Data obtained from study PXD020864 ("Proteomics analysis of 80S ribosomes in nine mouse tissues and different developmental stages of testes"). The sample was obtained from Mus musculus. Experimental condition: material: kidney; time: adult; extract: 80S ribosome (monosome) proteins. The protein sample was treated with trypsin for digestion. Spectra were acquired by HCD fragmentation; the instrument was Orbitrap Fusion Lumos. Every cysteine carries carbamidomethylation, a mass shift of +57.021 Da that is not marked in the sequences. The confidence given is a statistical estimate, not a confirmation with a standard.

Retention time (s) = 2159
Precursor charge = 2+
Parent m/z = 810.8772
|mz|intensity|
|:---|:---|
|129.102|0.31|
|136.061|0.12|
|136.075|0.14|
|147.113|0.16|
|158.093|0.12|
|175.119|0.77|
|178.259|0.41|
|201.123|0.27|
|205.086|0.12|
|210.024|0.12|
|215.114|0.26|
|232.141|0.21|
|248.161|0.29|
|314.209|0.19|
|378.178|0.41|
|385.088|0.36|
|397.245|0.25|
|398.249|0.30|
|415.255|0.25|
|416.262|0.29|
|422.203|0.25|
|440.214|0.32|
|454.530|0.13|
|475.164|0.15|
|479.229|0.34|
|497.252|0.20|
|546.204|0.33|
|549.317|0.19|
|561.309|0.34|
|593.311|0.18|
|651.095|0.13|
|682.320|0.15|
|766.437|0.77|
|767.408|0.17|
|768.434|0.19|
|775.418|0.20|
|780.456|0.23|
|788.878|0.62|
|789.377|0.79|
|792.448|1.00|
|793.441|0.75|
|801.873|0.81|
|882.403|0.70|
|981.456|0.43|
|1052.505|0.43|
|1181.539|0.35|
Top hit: [-17.0265]-QAKEEAVAETDQYR
ID confidence: 0.90
Runners-up: none close
Mods: cyclisation to pyroglutamate on the N-terminus | Elemental formula: C68H105N19O27 | Precursor mass error: -1.8 ppm | Backbone bonds with an ion: 6 of 13 | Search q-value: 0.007 | Protein's organism: Mus musculus | Measured neutral mass: 1619.740 Da | Residues the ladder does not order: Q1-E4, A8-E9, T10-Y13
Peak labels: {"prec-H2O++": 801.873, "y1": 175.119, "y7": 882.403, "y8": 981.456, "y9": 1052.505, "y10": 1181.539, "b4": 440.214, "b4-H2O": 422.203, "y5": 682.320, "imm. Y": 136.075, "y1-NH3": 158.093}